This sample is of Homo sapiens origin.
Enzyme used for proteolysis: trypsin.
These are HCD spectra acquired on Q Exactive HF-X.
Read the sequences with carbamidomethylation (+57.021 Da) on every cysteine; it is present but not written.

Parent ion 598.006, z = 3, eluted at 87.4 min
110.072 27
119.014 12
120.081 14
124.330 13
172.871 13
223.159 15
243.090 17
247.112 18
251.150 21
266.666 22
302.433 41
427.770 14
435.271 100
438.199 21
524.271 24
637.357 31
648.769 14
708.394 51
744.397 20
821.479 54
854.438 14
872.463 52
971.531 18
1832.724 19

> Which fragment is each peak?
immonium H (110.072), immonium F (120.081), a2 (223.159), b2 (251.150), b5++ (266.666), b4 (435.271), int PPDQ (438.199), y4 (524.271), y5 (637.357), y6 (708.394), b7 (744.397), y7 (821.479), b8 (872.463), b9 (971.531)

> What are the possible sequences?
HIIAPPDQVIALTFEK
Match confidence: very strong